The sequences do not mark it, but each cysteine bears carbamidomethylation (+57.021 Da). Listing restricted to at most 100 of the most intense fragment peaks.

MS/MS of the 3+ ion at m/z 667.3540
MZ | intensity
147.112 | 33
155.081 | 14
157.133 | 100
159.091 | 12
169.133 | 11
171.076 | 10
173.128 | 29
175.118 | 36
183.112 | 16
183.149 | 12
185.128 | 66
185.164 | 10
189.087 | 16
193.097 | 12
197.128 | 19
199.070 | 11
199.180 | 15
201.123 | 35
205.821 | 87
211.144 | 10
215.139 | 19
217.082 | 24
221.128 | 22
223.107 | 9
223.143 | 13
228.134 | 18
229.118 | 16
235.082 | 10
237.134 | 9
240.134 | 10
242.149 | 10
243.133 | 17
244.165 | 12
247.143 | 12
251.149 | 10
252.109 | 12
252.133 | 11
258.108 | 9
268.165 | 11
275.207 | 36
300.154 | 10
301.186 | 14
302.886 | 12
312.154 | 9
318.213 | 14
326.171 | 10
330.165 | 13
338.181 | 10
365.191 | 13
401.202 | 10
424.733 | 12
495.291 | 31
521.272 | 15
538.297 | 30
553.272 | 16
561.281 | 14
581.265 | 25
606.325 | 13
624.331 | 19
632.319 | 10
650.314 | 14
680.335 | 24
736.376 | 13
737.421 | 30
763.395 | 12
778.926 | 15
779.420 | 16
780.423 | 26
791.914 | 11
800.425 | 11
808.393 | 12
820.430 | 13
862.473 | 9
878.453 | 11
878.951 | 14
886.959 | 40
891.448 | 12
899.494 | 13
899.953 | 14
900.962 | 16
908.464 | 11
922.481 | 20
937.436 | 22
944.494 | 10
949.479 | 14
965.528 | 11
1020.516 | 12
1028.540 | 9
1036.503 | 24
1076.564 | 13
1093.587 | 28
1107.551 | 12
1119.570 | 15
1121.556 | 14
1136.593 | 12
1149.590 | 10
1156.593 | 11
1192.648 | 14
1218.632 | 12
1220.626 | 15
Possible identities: {"[Carbamyl]-LASELNHVQEVLEGYKK": 0.75}
Observed mass: 1999.040 Da
Peak assignments: 147.11 = y1 | 275.21 = y2 | 495.29 = y4 | 624.33 = y5 | 737.42 = y6 | 965.53 = y8 | 1093.59 = y9 | 1192.65 = y10 | 778.93 = y13++ | 886.96 = y15++ | 922.48 = y16++ | 228.13 = b2 | 808.39 = b7 | 632.32 = b11++ | 606.33 = y5-H2O | 1076.56 = y9-NH3 | 538.30 = y9-H2O++ | 878.45 = y15-NH3++ | 300.15 = internal LEG | 312.15 = internal SEL-H2O | 330.17 = internal SEL | 365.19 = internal LNH | 401.20 = internal ASEL | 878.95 = y15-NH3++ 13C

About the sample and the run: Derived from Mus musculus. Conditions of this sample: treatment: anti-MCCA antibody pull-down. The proteins underwent trypsin digestion. Mass spectrometer Q Exactive, fragmentation HCD.